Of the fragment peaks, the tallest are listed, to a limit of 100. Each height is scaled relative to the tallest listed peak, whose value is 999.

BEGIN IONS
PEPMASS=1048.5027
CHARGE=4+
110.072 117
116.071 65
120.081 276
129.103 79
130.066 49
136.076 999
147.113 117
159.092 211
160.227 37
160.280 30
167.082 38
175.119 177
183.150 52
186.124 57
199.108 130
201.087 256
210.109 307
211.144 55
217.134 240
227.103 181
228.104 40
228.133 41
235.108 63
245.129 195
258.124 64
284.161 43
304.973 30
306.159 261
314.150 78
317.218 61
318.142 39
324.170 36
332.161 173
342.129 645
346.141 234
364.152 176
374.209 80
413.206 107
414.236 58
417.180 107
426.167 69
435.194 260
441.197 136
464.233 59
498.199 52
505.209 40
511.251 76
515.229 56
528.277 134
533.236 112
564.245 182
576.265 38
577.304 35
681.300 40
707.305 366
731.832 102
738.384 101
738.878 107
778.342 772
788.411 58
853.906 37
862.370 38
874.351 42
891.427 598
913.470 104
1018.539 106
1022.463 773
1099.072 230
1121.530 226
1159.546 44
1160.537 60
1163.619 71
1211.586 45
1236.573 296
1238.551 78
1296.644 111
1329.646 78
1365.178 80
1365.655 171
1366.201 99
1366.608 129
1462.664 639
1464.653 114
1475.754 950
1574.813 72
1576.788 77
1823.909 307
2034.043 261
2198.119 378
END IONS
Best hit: GKDINPEFQIGAMVSHVPIYPFSSNPEDVMLAE(me)EEMR
Conf.: low
Other contenders: nothing close
Neutral mass: 4189.982 Da
Marked peaks: 110.072 [immonium H] | 120.081 [immonium F] | 136.076 [immonium Y] | 175.119 [y1] | 183.150 [PI-CO internal] | 186.124 [b2] | 199.108 [b4-NH3(2+)] | 211.144 [PI internal] | 217.134 [PF-CO internal] | 227.103 [PE internal] | 228.104 [PE internal isotope] | 228.133 [IN internal] | 235.108 [FS internal] | 245.129 [PF internal] | 306.159 [y2] | 314.150 [PFS-H2O internal] | 332.161 [PFS internal] | 342.129 [PED internal] | 374.209 [PIY internal] | 414.236 [b4] | 441.197 [PEDV internal] | 511.251 [b5-NH3] | 528.277 [b5] | 533.236 [PFSSN internal] | 564.245 [y4] | 707.305 [y5] | 731.832 [y12(2+)] | 778.342 [y6] | 891.427 [y7] | 1022.463 [y8] | 1099.072 [b20(2+)] | 1121.530 [y9] | 1236.573 [y10] | 1365.178 [b25(2+)] | 1462.664 [y12] | 1823.909 [b17] | 2034.043 [b19]

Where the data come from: Sample organism: Bacillus subtilis subsp. subtilis str. 168. Sample details: strain: 168. Digested with trypsin. The data come from Q Exactive.